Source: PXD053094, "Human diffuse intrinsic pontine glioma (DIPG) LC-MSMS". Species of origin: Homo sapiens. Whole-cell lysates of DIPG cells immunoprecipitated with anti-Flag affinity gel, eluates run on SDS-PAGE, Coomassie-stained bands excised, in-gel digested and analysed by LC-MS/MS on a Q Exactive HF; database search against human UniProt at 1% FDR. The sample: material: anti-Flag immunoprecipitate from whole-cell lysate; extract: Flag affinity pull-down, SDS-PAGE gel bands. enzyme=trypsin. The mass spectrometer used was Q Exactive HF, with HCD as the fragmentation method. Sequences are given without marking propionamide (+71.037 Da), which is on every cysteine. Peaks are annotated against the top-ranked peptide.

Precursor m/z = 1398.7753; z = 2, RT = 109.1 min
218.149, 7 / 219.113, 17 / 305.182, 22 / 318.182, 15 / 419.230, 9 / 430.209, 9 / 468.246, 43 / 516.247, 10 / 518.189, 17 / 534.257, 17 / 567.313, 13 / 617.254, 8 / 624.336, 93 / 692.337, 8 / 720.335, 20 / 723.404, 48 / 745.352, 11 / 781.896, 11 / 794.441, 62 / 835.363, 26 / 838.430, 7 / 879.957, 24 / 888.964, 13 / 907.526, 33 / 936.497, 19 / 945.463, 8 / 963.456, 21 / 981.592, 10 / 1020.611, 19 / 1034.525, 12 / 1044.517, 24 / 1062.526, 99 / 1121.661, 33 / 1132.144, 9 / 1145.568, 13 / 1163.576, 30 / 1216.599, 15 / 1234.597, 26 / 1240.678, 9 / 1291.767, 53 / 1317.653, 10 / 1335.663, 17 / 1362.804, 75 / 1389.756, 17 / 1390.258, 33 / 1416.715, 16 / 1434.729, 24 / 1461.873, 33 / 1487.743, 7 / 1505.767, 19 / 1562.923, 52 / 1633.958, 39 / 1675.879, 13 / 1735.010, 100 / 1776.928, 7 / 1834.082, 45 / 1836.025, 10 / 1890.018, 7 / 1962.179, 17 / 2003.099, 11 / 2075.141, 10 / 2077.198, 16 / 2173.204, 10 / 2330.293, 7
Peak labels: {"218.149": "y2", "219.113": "b2", "305.182": "y3", "318.182": "b3", "419.230": "b4", "430.209": "WDK internal", "468.246": "y4", "516.247": "b5-H2O", "518.189": "TDWD internal", "534.257": "b5", "567.313": "y5", "624.336": "y6", "692.337": "a6", "720.335": "b6", "723.404": "y7", "781.896": "b15++", "794.441": "y8", "835.363": "b7", "838.430": "b16++", "879.957": "b17-H2O++", "888.964": "b17++", "907.526": "y9", "936.497": "b18-H2O++", "963.456": "b8", "981.592": "y20++", "1020.611": "y10", "1044.517": "b9-H2O", "1062.526": "b9", "1121.661": "y11", "1132.144": "y22++", "1145.568": "b10-H2O", "1163.576": "b10", "1216.599": "b11-H2O", "1234.597": "b11", "1291.767": "y13", "1317.653": "b12-H2O", "1335.663": "b12", "1362.804": "y14", "1389.756": "prec-H2O++", "1390.258": "prec-NH3++", "1416.715": "b13-H2O", "1434.729": "b13", "1461.873": "y15", "1487.743": "b14-H2O", "1505.767": "b14", "1562.923": "y16", "1633.958": "y17", "1675.879": "b16", "1735.010": "y18", "1776.928": "b17", "1834.082": "y19", "1890.018": "b18", "1962.179": "y20", "2003.099": "b19", "2077.198": "y21", "2173.204": "b21"}
Best hit: AFVTDWDKVTATVAGLTLLAVGVYSAK - almost certain, 99%
Modifications: none; Molecular formula: C130H206N30O38; Bonds covered: 24 of 26; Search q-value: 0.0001; Protein: ATPase family AAA domain-containing protein 3A (ATAD3A, Q9NVI7); Protein's organism: Homo sapiens; Neutral mass: 2795.536 Da